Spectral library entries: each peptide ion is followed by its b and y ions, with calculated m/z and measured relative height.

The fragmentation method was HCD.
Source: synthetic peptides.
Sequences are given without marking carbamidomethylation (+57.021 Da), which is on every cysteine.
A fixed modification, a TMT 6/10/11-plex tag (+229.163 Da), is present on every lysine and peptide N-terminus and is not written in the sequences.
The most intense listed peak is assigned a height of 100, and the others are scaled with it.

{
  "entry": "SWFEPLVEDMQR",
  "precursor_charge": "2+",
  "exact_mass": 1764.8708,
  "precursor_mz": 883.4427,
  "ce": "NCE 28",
  "productMz": [175.119,317.202,434.218,503.282,549.245,650.350,678.288,777.356,779.393,876.445,987.493,989.529,1088.598,1116.535,1217.640,1263.604,1332.667,1449.683,1463.708,1591.766],
  "intensity": [28,38,94,28,27,27,9,6,100,9,89,19,21,19,16,27,52,20,6,7],
  "label": ["y1","b1","y3","b2","y4","b3","y5","y6","b4","b5","y8","b6","b7","y9","b8","y10","b9","y11","b10","b11"]
}

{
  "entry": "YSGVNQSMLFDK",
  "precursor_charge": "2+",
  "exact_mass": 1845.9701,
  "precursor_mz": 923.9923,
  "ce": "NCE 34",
  "productMz": [376.276,393.234,480.266,491.303,537.287,636.355,638.371,750.398,751.455,878.457,882.496,965.489,969.528,1096.529,1209.614,1211.629,1356.682,1367.719,1454.751,1471.709],
  "intensity": [100,27,14,17,15,17,21,12,13,11,7,9,11,7,6,8,3,3,5,8],
  "label": ["y1","b1","b2","y2","b3","b4","y3","b5","y4","b6","y5","b7","y6","b8","b9","y8","b10","y10","y11","b11"]
}

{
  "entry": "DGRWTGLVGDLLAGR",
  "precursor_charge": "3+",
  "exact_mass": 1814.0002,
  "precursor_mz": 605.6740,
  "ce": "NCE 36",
  "productMz": [175.119,232.140,279.664,303.178,345.197,372.703,416.262,451.738,508.280,529.346,557.814,558.320,643.838,700.380,701.394,735.912,756.922,792.441,800.462,820.952,913.547,970.568,1015.552,1071.616,1257.695,1286.669,1399.753],
  "intensity": [21,5,13,5,11,3,8,6,11,43,7,5,100,39,50,31,21,8,23,9,7,11,2,4,5,4,3],
  "label": ["y1","y2","b3++","y3","b1","b4++","y4","b6++","b7++","y5","b8++","b3","b10++","b11++","y7","y14++","b12++","b13++","y8","b14++","y9","y10","b7","y11","y12","b10","b11"]
}

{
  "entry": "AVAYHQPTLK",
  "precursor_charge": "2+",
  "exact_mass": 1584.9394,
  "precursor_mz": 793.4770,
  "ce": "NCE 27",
  "productMz": [301.207,376.276,400.276,471.313,489.360,634.376,687.460,771.435,815.519,899.494,952.578,1115.641,1186.678,1210.678],
  "intensity": [19,27,31,26,7,42,100,55,32,53,29,6,10,6],
  "label": ["b1","y1","b2","b3","y2","b4","y4","b5","y5","b6","y6","y7","y8","b9"]
}

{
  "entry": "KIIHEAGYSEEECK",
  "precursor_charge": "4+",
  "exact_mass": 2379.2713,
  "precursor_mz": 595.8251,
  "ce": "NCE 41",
  "productMz": [268.657,294.218,317.557,350.760,360.571,376.276,384.250,403.257,407.302,475.831,486.622,536.306,540.352,575.871,587.428,604.382,665.349,685.913,700.512,729.429,793.951,794.392,813.596,858.472,1010.466],
  "intensity": [13,7,17,23,27,100,13,28,60,89,5,77,82,48,12,100,40,14,11,9,5,14,14,3,3],
  "label": ["y2++","b1++","b4+++","b2++","b5+++","y1","b6+++","b7+++","b3++","b4++","b9+++","y2","b5++","b6++","b1","b7++","y3","b8++","b2","b9++","b10++","y4","b3","b11++","y6"]
}

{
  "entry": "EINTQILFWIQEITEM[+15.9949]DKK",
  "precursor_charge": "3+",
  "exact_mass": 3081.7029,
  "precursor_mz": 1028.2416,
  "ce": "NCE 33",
  "productMz": [359.213,367.270,376.276,472.297,586.340,687.387,733.534,798.439,815.446,928.530,995.596,1041.614,1188.683,1225.686,1374.762,1487.846],
  "intensity": [43,100,29,29,29,14,43,14,86,100,14,86,100,29,29,14],
  "label": ["b1","y2++","y1","b2","b3","b4","y2","y9++","b5","b6","y4","b7","b8","y6","b9","b10"]
}

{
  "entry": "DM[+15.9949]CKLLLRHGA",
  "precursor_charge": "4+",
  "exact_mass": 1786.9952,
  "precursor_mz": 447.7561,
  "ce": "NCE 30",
  "productMz": [147.076,277.164,284.135,333.706,345.197,390.248,440.236,481.942,492.233,502.296,505.264,547.983,553.320,561.806,566.990,568.877,618.348,648.892,666.405,779.489],
  "intensity": [11,5,6,6,100,4,11,3,9,9,73,11,66,34,3,9,5,3,46,22],
  "label": ["y2","y5++","y3","y6++","b1","y7++","y4","y10+++","b2","b8+++","b4++","b9+++","y5","b5++","b10+++","y8++","b6++","y9++","y6","y7"]
}

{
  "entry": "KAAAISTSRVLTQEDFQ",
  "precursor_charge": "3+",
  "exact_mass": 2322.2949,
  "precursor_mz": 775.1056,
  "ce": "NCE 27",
  "productMz": [147.076,294.145,294.218,329.736,365.255,400.773,409.172,457.315,500.831,538.214,551.355,587.428,594.871,666.273,672.922,722.456,767.321,778.998,800.539,829.522,868.944,880.405,893.551,913.624,958.073,1015.586,1089.120,1323.654,1410.686],
  "intensity": [70,42,5,4,14,19,7,26,9,11,5,4,4,7,11,19,16,68,2,23,2,2,32,2,32,100,68,2,5],
  "label": ["y1","y2","b1++","b2++","b3++","b4++","y3","b5++","b6++","y4","b7++","b1","b8++","y5","b9++","b10++","y6","b11++","b4","b12++","y16++","y7","b13++","b5","b14++","b15++","b16++","y11","y12"]
}

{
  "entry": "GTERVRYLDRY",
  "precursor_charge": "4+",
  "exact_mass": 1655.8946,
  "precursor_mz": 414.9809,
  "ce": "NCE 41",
  "productMz": [182.081,287.192,310.189,337.195,338.182,386.729,388.239,402.238,440.580,453.209,492.767,517.282,566.293,660.367,729.357,772.451],
  "intensity": [15,82,19,48,84,9,57,16,20,60,21,41,100,10,38,9],
  "label": ["y1","b1","b6+++","b4++","y2","b5++","b2","b8+++","b9+++","y3","y7++","b3","y4","b9++","y5","b5"]
}

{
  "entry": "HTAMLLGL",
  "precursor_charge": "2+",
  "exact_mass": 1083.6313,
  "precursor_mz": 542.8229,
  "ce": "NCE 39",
  "productMz": [132.102,189.123,302.207,335.681,367.229,392.223,468.277,539.314,670.354,783.438,896.523,953.544],
  "intensity": [9,15,3,20,11,3,11,61,100,35,2,2],
  "label": ["y1","y2","y3","b4++","b1","b5++","b2","b3","b4","b5","b6","b7"]
}